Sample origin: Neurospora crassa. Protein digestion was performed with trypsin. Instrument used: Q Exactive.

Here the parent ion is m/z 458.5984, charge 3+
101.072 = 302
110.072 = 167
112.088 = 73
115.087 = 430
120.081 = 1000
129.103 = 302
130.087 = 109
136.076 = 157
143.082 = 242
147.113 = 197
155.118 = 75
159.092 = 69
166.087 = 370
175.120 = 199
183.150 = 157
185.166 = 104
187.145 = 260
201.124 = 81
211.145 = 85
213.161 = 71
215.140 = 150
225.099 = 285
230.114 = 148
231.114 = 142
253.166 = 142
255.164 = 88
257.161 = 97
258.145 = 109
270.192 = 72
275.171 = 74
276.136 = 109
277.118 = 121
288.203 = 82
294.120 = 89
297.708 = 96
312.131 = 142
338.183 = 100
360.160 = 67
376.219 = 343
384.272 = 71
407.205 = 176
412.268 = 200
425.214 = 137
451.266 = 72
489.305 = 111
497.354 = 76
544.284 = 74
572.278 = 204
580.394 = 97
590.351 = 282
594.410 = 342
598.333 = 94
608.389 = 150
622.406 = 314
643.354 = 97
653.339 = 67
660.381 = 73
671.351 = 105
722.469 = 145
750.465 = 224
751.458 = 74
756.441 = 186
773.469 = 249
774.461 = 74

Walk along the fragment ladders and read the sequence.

From precursor m/z 458.5984 and charge 3+, the neutral mass comes to 1372.773 Da.

y ladder, read from the C-terminal end, beginning with water plus a proton (19.018):
y1 147.113: +128.095 = K
y2 275.171: +128.058 = Q
y3 376.219: +101.048 = T
y4 489.305: +113.086 = L/I
y5 590.351: +101.046 = T
Interval from the last y ion to the full peptide (MH+): 783.43 = residues not identified by this step

Series: b; read from: N-terminus; start: a proton (1.007):
b2 225.099: +224.092 = tentatively H + S, order unknown
b3 312.131: +87.032 = S
b4 425.214: +113.083 = L/I
b5 572.278: +147.064 = F
b6 671.351: +99.073 = V

The complement of y 590.351 lies 113.09 from b 671.351: L/I

Combined: <gap 224.092>SLFVLTLTQK. These steps give only the mass of each gap. I and L are not distinguished.

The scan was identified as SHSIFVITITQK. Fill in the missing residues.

The gap of 224.092 is SH, calculated 224.091.
Whole peptide: calculated 1372.771 Da, measured 1372.773.

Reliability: firm, 99%
Peak labels:
147.11: y1
275.17: y2
376.22: y3
489.31: y4
590.35: y5
225.10: b2
312.13: b3
425.21: b4
572.28: b5
671.35: b6
129.10: y1-H2O
130.09: y1-NH3
257.16: y2-H2O
258.15: y2-NH3
294.12: b3-H2O
407.21: b4-H2O
653.34: b6-H2O
544.28: a5
643.35: a6
338.18: internal HSI
101.07: Q immonium
110.07: H immonium
120.08: F immonium